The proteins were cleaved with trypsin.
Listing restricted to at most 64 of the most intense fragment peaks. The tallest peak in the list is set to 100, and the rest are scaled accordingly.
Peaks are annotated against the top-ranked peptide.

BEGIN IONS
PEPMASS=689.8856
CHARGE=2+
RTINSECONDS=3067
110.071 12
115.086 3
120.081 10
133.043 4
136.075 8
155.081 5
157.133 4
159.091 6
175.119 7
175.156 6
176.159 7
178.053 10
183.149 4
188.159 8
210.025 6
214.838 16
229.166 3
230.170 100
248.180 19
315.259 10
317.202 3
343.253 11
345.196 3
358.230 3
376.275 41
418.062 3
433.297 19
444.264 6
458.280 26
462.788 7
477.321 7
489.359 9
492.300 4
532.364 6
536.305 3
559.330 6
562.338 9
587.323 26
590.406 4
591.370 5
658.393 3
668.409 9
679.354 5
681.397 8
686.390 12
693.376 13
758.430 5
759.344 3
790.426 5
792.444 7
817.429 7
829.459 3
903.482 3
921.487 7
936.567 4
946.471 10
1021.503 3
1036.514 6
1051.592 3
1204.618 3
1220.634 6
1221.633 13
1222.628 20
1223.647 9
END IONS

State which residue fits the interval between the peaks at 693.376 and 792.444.
The difference is 99.068, which corresponds to valine (V), residue mass 99.068.

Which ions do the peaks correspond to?
376.28: y1, 433.30: y2, 562.34: y3, 693.38: y4, 792.44: y5, 921.49: y6, 1036.51: y7, 343.25: b1, 458.28: b2, 587.32: b3, 686.39: b4, 817.43: b5, 946.47: b6, 903.48: y6-H2O, 315.26: a1, 559.33: a3, 658.39: a4, 230.17: tag ion

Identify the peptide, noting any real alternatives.
- [+229.1629]-LDEVMEGK[+229.1629] | 99%
Likely co-fragmented peptide: [+229.1629]-VDAGFAITK[+229.1629] [z=2] - 444.26: b2, 477.32: y2, 590.41: y3, 790.43: b6, 936.57: y7, 1051.59: y8